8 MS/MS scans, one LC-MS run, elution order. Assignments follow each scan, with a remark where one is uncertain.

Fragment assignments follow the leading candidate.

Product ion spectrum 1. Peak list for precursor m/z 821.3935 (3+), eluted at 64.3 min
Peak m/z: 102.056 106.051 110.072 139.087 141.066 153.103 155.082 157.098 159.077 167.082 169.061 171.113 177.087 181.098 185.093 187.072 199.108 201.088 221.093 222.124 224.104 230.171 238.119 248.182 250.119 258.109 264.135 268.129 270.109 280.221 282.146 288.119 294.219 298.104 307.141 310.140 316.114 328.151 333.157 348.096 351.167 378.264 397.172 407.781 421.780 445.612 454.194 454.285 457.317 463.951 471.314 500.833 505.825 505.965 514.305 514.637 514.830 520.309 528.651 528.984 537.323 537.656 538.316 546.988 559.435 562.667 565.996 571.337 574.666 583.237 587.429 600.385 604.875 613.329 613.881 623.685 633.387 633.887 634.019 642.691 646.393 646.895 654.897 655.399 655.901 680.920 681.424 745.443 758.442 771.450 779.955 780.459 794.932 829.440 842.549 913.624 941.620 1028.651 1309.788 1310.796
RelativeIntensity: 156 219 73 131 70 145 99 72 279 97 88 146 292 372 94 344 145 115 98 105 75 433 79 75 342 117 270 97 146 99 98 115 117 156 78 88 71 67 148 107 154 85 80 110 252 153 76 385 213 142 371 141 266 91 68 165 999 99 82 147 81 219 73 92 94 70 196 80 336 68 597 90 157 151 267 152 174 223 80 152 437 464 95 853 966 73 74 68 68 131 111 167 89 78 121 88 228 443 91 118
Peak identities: 106.05 is y1 | 177.09 is y2 | 587.43 is b1 | 294.22 is b1²⁺ | 378.26 is b3²⁺ | 842.55 is b4 | 421.78 is b4²⁺ | 941.62 is b5 | 471.31 is b5²⁺ | 1028.65 is b6 | 514.83 is b6²⁺ | 613.88 is b8²⁺ | 159.08 is y2-H2O | 288.12 is y3-H2O | 505.83 is b6-H2O²⁺ | 604.88 is b8-H2O²⁺ | 1309.79 is b9-H3PO4 | 655.40 is b9-H3PO4²⁺ | 794.93 is b11-NH3²⁺ | 559.44 is a1 | 913.62 is a5 | 258.11 is internal-GEA | 298.10 is internal-EGE-H2O | 310.14 is internal-PTE-H2O | 316.11 is internal-EGE | 328.15 is internal-PTE | 102.06 is imm. E | 230.17 is whole tag | 655.90 is b9-H3PO4²⁺ isotope | 1310.80 is b9-H3PO4 isotope
Hits:
* [+229.1629]-K[+229.1629]PASVSPTT[+79.9663]PTS[+79.9663]PTEGEAS (prob. 65%)
* [+229.1629]-K[+229.1629]PASVSPT[+79.9663]TPTS[+79.9663]PTEGEAS (prob. 10%)
* [+229.1629]-K[+229.1629]PASVSPTT[+79.9663]PT[+79.9663]SPTEGEAS (prob. 10%)
* [+229.1629]-K[+229.1629]PASVSPTT[+79.9663]PTSPT[+79.9663]EGEAS (prob. 5%)
Species: Mus musculus

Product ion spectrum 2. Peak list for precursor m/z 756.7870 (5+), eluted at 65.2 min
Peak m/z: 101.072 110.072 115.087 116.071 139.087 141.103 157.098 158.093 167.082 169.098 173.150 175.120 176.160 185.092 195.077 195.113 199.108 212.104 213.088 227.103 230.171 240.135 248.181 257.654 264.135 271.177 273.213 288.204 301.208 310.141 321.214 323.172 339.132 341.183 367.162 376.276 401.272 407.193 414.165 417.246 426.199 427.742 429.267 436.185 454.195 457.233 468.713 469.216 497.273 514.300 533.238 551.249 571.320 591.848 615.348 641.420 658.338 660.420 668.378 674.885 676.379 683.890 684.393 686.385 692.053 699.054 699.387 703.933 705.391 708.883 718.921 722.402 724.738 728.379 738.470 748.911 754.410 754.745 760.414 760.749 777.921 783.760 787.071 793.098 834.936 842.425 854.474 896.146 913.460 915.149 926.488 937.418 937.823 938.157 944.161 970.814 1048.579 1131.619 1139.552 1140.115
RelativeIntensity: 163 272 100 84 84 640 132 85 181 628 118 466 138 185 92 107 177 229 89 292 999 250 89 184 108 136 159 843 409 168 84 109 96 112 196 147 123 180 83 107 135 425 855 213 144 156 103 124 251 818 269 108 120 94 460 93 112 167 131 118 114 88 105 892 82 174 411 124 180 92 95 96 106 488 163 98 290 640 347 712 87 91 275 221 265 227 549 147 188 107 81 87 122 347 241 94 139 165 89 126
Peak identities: 175.12 is y1 | 288.20 is y2 | 417.25 is y3 | 514.30 is y4 | 257.65 is y4²⁺ | 615.35 is y5 | 686.39 is y6 | 854.47 is y8 | 427.74 is y8²⁺ | 301.21 is b1 | 429.27 is b2 | 728.38 is b5 | 842.43 is b6 | 913.46 is b7 | 1139.55 is b9 | 748.91 is b10²⁺ | 158.09 is y1-NH3 | 271.18 is y2-NH3 | 497.27 is y4-NH3 | 668.38 is y6-H2O | 1140.12 is b16-NH3²⁺ | 273.21 is a1 | 401.27 is a2 | 240.14 is internal-PAA | 310.14 is internal-PPD | 341.18 is internal-PAAT | 367.16 is internal-PPDG | 407.19 is internal-PPPD | 414.17 is internal-PSDN | 101.07 is imm. Q | 230.17 is whole tag
Hits:
* [+229.1629]-AQPSDNAPEK[+229.1629]GNK[+229.1629]SPSPPPDGS[+79.9663]PAATPEIR (prob. 45%)
* [+229.1629]-AQPSDNAPEK[+229.1629]GNK[+229.1629]SPS[+79.9663]PPPDGSPAATPEIR (prob. 25%)
* [+229.1629]-AQPSDNAPEK[+229.1629]GNK[+229.1629]S[+79.9663]PSPPPDGSPAATPEIR (prob. 15%)
Species: Mus musculus

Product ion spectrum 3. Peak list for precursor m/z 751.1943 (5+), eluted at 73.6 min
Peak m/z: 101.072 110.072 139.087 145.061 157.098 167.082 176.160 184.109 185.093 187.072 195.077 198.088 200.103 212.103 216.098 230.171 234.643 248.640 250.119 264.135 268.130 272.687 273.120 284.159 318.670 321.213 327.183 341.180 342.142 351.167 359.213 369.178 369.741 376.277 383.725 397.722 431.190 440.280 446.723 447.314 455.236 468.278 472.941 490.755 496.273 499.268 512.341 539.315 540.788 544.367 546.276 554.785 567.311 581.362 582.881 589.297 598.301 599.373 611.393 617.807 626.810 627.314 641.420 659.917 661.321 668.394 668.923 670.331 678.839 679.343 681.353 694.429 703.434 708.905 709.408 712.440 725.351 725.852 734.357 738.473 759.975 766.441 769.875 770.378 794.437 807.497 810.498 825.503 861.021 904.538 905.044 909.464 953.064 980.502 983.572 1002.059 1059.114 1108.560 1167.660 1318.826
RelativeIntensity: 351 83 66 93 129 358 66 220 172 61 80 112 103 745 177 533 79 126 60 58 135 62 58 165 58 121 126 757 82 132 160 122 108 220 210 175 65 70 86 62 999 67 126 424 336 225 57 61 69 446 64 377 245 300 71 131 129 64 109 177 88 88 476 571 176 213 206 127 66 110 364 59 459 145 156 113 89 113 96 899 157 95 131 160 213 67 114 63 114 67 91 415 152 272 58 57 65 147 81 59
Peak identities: 376.28 is y1 | 447.31 is y2 | 544.37 is y3 | 272.69 is y3²⁺ | 641.42 is y4 | 321.21 is y4²⁺ | 738.47 is y5 | 369.74 is y5²⁺ | 708.91 is y9²⁺ | 472.94 is y9³⁺ | 1002.06 is y15²⁺ | 359.21 is b1 | 496.27 is b2 | 248.64 is b2²⁺ | 567.31 is b3 | 284.16 is b3²⁺ | 681.35 is b4 | 341.18 is b4²⁺ | 794.44 is b5 | 397.72 is b5²⁺ | 909.46 is b6 | 455.24 is b6²⁺ | 980.50 is b7 | 490.76 is b7²⁺ | 1108.56 is b8 | 554.79 is b8²⁺ | 598.30 is b9²⁺ | 626.81 is b10²⁺ | 670.33 is b11²⁺ | 734.36 is b12²⁺ | 769.88 is b13²⁺ | 807.50 is y6-H3PO4 | 582.88 is y7-H3PO4²⁺ | 611.39 is y8-H3PO4²⁺ | 1318.83 is y9-H3PO4 | 659.92 is y9-H3PO4²⁺ | 703.43 is y10-H3PO4²⁺ | 759.98 is y11-H3PO4²⁺ | 810.50 is y12-H3PO4²⁺ | 861.02 is y13-H3PO4²⁺ | 904.54 is y14-H3PO4²⁺ | 953.06 is y15-H3PO4²⁺ | 446.72 is b6-NH3²⁺ | 546.28 is b8-NH3²⁺ | 589.30 is b9-H2O²⁺ | 617.81 is b10-H2O²⁺ | 661.32 is b11-H2O²⁺ | 725.35 is b12-H2O²⁺ | 468.28 is a2 | 539.32 is a3 | 766.44 is a5 | 145.06 is internal-SG | 157.10 is internal-PS-CO | 167.08 is internal-PS-H2O | 184.11 is internal-PN-CO | 185.09 is internal-PS | 187.07 is internal-DA | 198.09 is internal-QS-H2O | 200.10 is internal-AQ | 212.10 is internal-PN | 216.10 is internal-QS | 273.12 is internal-QSG | 512.34 is internal-PGK[+229.1629] | 599.37 is internal-SPGK[+229.1629] | 679.34 is internal-PGK[+229.1629]S[+79.9663] | 101.07 is imm. Q | 110.07 is imm. H | 230.17 is whole tag | 627.31 is b10²⁺ isotope | 709.41 is y9²⁺ isotope | 725.85 is b12-H2O²⁺ isotope | 770.38 is b13²⁺ isotope | 905.04 is y14-H3PO4²⁺ isotope
Hits:
* [+229.1629]-EHANIDAQSGSQAPNPSTTISPGK[+229.1629]S[+79.9663]PPPAK[+229.1629] (prob. 98%)
Matched intensity: 84%
Species: Mus musculus
Residues whose order the peaks leave open: P14-N15, P16-S21, P22-S25

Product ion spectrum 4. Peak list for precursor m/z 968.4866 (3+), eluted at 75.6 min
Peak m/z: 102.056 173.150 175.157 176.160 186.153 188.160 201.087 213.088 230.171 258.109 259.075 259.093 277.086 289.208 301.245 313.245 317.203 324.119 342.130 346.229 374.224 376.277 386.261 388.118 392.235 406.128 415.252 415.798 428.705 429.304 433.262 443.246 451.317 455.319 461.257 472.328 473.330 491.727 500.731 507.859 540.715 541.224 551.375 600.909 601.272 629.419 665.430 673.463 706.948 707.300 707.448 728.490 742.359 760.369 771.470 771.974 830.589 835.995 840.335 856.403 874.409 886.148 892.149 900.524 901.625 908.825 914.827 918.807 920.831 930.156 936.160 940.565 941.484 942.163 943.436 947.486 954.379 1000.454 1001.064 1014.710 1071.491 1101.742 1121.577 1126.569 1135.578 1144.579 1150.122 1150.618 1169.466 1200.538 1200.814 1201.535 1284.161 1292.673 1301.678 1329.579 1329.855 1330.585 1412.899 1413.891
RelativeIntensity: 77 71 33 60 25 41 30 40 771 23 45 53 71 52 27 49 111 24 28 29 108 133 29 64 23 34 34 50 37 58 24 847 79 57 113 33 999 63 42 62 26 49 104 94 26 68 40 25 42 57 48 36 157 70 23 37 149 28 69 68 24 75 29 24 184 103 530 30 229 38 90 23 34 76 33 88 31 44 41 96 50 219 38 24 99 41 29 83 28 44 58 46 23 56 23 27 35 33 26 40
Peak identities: 376.28 is y1 | 473.33 is y2 | 830.59 is y3 | 415.80 is y3²⁺ | 901.63 is y4 | 451.32 is y4²⁺ | 1014.71 is y5 | 507.86 is y5²⁺ | 1101.74 is y6 | 551.38 is y6²⁺ | 1200.81 is y7 | 600.91 is y7²⁺ | 1329.86 is y8 | 665.43 is y8²⁺ | 317.20 is b1 | 374.22 is b2 | 541.22 is b3 | 840.34 is b6 | 954.38 is b7 | 1169.47 is b10 | 455.32 is y2-H2O | 1412.90 is y9-CH4SO | 443.25 is b3-H3PO4 | 707.30 is b5-H2O | 742.36 is b6-H3PO4 | 856.40 is b7-H3PO4 | 943.44 is b8-H3PO4 | 1000.45 is b9-H3PO4 | 1071.49 is b10-H3PO4 | 1200.54 is b11-H3PO4 | 1329.58 is b12-H3PO4 | 289.21 is a1 | 346.23 is a2 | 201.09 is internal-AE | 258.11 is internal-GAE | 259.08 is internal-EM[+15.9949]-H2O | 259.09 is internal-EE | 277.09 is internal-EM[+15.9949] | 388.12 is internal-EEM[+15.9949]-H2O | 406.13 is internal-EEM[+15.9949] | 429.30 is internal-AK[+229.1629] | 629.42 is internal-SLAK[+229.1629] | 102.06 is imm. E | 230.17 is whole tag | 1201.54 is b11-H3PO4 isotope | 1330.59 is b12-H3PO4 isotope | 1413.89 is y9-CH4SO isotope
Hits:
* [+229.1629]-SGS[+79.9663]PSDNSGAEEM[+15.9949]EVSLAK[+229.1629]PK[+229.1629] (prob. 98%)
Matched intensity: 65%
Species: Mus musculus
Residues whose order the peaks leave open: P4-D6, S8-A10, E11-M13

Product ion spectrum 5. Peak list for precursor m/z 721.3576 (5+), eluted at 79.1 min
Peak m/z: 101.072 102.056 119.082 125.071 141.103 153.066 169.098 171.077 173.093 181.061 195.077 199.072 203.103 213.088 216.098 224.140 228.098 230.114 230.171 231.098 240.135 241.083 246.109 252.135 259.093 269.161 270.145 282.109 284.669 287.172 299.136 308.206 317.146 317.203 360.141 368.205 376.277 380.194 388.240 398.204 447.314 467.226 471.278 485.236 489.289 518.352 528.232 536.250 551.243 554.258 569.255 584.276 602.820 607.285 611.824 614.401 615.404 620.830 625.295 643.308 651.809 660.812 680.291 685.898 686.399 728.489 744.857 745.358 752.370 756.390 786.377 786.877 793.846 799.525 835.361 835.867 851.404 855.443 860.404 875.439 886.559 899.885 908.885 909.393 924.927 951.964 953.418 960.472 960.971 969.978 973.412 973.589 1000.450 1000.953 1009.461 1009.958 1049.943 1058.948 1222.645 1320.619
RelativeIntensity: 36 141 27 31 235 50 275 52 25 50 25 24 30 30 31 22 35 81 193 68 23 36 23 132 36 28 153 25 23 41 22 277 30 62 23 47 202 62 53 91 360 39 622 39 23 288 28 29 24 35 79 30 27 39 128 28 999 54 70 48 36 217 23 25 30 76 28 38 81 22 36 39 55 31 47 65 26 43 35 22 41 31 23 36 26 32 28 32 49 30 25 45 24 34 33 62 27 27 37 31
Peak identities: 376.28 is y1 | 447.31 is y2 | 518.35 is y3 | 615.40 is y4 | 308.21 is y4²⁺ | 728.49 is y5 | 799.53 is y6 | 886.56 is y7 | 973.59 is y8 | 685.90 is y12²⁺ | 317.20 is b1 | 388.24 is b2 | 569.26 is b3 | 953.42 is b7 | 793.85 is b13²⁺ | 908.89 is b15²⁺ | 973.41 is b16²⁺ | 471.28 is b3-H3PO4 | 551.24 is b3-H2O | 855.44 is b7-H3PO4 | 1320.62 is b11-H3PO4 | 660.81 is b11-H3PO4²⁺ | 744.86 is b13-H3PO4²⁺ | 835.36 is b14-H2O²⁺ | 899.89 is b15-H2O²⁺ | 1058.95 is b18-NH3²⁺ | 141.10 is internal-PA-CO | 169.10 is internal-PA | 173.09 is internal-AT | 203.10 is internal-TE-CO | 213.09 is internal-TE-H2O | 216.10 is internal-QS | 228.10 is internal-SSA-H2O | 230.11 is internal-TQ | 231.10 is internal-TE | 240.14 is internal-PAA | 241.08 is internal-EE-H2O | 246.11 is internal-SSA | 252.14 is internal-PAT-H2O | 259.09 is internal-EE | 270.15 is internal-PAT | 299.14 is internal-TQS-H2O | 317.15 is internal-TQS | 360.14 is internal-TEE | 398.20 is internal-PATQ | 485.24 is internal-PATQS | 528.23 is internal-PATEE | 101.07 is imm. Q | 102.06 is imm. E | 230.17 is whole tag | 686.40 is y12²⁺ isotope | 745.36 is b13-H3PO4²⁺ isotope | 835.87 is b14-H2O²⁺ isotope | 909.39 is b15²⁺ isotope
Hits:
* [+229.1629]-SAT[+79.9663]PATDGRAT[+79.9663]PATEESTVPATQSSALPAAK[+229.1629] (prob. 98%)
Matched intensity: 76%
Species: Mus musculus
Residues whose order the peaks leave open: P4-D7, G8-A13, T14-E15, S17-V19, P20-Q23

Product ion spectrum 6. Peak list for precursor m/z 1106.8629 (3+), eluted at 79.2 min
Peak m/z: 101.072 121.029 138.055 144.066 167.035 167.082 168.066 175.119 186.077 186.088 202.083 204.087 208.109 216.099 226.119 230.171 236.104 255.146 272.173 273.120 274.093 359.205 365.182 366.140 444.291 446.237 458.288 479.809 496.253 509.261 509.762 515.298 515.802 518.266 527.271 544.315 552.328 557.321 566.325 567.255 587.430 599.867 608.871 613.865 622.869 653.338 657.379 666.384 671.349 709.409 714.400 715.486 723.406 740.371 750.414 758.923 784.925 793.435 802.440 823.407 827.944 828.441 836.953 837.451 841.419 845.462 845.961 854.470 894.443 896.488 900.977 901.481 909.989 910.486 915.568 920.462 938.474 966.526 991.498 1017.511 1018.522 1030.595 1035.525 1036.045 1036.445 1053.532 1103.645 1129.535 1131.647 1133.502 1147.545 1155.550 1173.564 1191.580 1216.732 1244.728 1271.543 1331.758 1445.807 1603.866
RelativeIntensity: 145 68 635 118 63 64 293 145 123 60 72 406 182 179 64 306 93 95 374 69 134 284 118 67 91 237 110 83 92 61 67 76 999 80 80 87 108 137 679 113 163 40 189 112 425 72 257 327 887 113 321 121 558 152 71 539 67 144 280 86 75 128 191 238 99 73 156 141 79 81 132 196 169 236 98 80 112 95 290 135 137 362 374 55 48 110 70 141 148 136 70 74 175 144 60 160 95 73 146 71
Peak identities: 175.12 is y1 | 272.17 is y2 | 359.21 is y3 | 446.24 is y4 | 671.35 is y6 | 1036.45 is y9 | 1133.50 is y10 | 567.26 is y10²⁺ | 587.43 is b1 | 715.49 is b2 | 915.57 is b4 | 458.29 is b4²⁺ | 1030.60 is b5 | 515.80 is b5²⁺ | 1131.65 is b6 | 566.33 is b6²⁺ | 1244.73 is b7 | 622.87 is b7²⁺ | 1331.76 is b8 | 666.38 is b8²⁺ | 1445.81 is b9 | 723.41 is b9²⁺ | 758.92 is b10²⁺ | 1603.87 is b11 | 802.44 is b11²⁺ | 845.96 is b12²⁺ | 909.99 is b13²⁺ | 966.53 is b14²⁺ | 255.15 is y2-NH3 | 653.34 is y6-H2O | 740.37 is y7-H3PO4 | 841.42 is y8-H3PO4 | 938.47 is y9-H3PO4 | 1035.53 is y10-H3PO4 | 518.27 is y10-H3PO4²⁺ | 557.32 is b6-H2O²⁺ | 613.87 is b7-H2O²⁺ | 657.38 is b8-H2O²⁺ | 714.40 is b9-H2O²⁺ | 750.41 is b10-NH3²⁺ | 793.44 is b11-H2O²⁺ | 836.95 is b12-H2O²⁺ | 900.98 is b13-H2O²⁺ | 901.48 is b13-NH3²⁺ | 1103.65 is a6 | 1216.73 is a7 | 186.09 is internal-NA | 202.08 is internal-SN | 216.10 is internal-SQ | 226.12 is internal-PQ | 273.12 is internal-SNA | 101.07 is imm. Q | 230.17 is whole tag | 837.45 is b12-H2O²⁺ isotope | 910.49 is b13²⁺ isotope
Hits:
* [+229.1629]-K[+229.1629]QAEDTISNASSQLSS[+79.9663]PPTS[+79.9663]PQSSPR (prob. 95%)
Matched intensity: 68%
Species: Mus musculus
Residues whose order the peaks leave open: A3-E4, S15-S16, P18-S20, P21-Q22

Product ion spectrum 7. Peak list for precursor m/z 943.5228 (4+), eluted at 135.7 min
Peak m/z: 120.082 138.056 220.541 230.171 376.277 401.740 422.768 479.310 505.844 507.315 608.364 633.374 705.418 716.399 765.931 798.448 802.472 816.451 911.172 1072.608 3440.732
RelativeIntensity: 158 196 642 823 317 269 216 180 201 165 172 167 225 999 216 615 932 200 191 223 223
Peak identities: 376.28 is y1 | 507.32 is y2 | 608.36 is y3 | 705.42 is y4 | 802.47 is y5 | 401.74 is y5²⁺ | 422.77 is b3²⁺ | 479.31 is b4²⁺ | 716.40 is b9²⁺ | 765.93 is b10²⁺ | 816.45 is b11²⁺ | 230.17 is whole tag
Hits:
* [+229.1629]-K[+229.1629]QELANSSDVTLPDRPLS[+79.9663]PPLTAPPTMK[+229.1629] (prob. 70%)
* [+229.1629]-K[+229.1629]QELANSSDVTLPDRPLSPPLT[+79.9663]APPTMK[+229.1629] (prob. 15%)
Species: Mus musculus

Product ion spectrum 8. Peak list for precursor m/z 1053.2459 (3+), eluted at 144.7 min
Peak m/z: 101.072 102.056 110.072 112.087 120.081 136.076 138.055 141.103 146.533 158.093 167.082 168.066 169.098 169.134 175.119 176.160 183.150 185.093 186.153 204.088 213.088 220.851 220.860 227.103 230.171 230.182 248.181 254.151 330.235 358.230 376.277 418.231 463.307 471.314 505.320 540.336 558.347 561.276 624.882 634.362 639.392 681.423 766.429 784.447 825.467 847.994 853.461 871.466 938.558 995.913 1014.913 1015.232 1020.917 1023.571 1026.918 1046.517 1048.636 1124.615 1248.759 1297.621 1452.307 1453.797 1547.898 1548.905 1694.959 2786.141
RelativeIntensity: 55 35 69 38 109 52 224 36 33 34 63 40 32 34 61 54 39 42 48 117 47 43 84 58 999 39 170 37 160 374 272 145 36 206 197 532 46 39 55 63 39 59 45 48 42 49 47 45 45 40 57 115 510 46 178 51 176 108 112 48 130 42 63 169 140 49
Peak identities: 376.28 is y1 | 505.32 is y2 | 634.36 is y3 | 1048.64 is y5 | 1248.76 is y7 | 624.88 is y7²⁺ | 681.42 is y8²⁺ | 1547.90 is y10 | 1694.96 is y11 | 847.99 is y11²⁺ | 358.23 is b1 | 471.31 is b2 | 558.35 is b3 | 784.45 is b5 | 540.34 is b3-H2O | 766.43 is b5-H2O | 853.46 is b6-H3PO4 | 1046.52 is b7-H2O | 1023.57 is b8-H3PO4 | 1124.62 is b9-H3PO4 | 330.24 is a1 | 167.08 is internal-SP-H2O | 185.09 is internal-SP | 227.10 is internal-PE | 101.07 is imm. Q | 102.06 is imm. E | 120.08 is imm. F | 230.17 is whole tag
Hits:
* [+229.1629]-QLSPES[+79.9663]LGTLQFGELSLGK[+229.1629]EEK[+229.1629] (prob. 75%)
* [+229.1629]-QLS[+79.9663]PESLGTLQFGELSLGK[+229.1629]EEK[+229.1629] (prob. 20%)
Species: Mus musculus

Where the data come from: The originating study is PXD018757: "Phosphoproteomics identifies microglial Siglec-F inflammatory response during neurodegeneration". Sample species: Mus musculus. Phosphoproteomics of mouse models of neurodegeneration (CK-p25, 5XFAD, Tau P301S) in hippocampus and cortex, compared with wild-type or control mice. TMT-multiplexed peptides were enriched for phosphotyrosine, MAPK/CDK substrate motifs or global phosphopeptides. Sample conditions: method: TMT labelled, phosphopeptide enrichment, LC-MS/MS. Proteins were digested with trypsin. Peptides were fragmented with HCD.